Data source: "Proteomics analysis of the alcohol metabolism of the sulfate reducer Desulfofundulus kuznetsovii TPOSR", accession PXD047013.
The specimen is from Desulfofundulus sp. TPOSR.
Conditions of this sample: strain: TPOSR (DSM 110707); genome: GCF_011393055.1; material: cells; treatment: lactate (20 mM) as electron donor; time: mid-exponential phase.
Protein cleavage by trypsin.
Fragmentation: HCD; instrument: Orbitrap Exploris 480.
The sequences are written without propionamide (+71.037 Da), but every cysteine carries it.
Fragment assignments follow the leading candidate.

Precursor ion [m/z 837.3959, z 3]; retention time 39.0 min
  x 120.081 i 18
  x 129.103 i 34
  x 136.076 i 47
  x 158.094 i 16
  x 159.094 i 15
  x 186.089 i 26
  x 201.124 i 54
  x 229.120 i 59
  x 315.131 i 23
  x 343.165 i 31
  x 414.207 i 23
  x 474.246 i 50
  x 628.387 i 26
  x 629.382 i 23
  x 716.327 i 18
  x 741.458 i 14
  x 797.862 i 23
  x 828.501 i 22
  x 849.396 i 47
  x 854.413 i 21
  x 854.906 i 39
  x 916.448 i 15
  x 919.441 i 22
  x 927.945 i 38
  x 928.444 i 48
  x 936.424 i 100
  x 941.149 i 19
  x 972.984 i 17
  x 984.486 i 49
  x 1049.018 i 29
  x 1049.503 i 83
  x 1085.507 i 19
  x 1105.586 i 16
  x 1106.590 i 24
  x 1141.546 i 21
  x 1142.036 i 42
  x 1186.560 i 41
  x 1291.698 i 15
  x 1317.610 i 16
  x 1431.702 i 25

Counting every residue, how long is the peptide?
Residues: 21.

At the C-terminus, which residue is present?
The residue is arginine (R).

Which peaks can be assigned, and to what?
imm(F) 120.081; imm(Y) 136.076; y1-NH3 158.094; NA internal 186.089; a2 201.124; b2 229.120; ENA internal 315.131; b3 343.165; b4 414.207; y4 474.246; y12++ 716.327; y13++ 797.862; y7 849.396; y14++ 854.413; y15-NH3++ 919.441; y15++ 927.945; y15++ isotope 928.444; y8 936.424; y16++ 984.486; y17++ 1049.018; y9 1049.503; y19++ 1141.546; y10 1186.560; y11 1317.610

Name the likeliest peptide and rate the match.
VENAELFLYNMHISPYDQGNR
Estimated confidence: 90%

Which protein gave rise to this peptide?
SsrA-binding protein (smpB, A0A1M6C5Y5, Desulfofundulus thermosubterraneus), residues 50 to 70.

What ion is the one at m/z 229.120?
m/z 229.120 is assigned as b2, that is, the first 2 residues (VE), charge 1+.

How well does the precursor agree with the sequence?
The expected m/z is 837.3971, making the error -1.5 ppm.

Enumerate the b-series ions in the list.
b2, b3 and b4.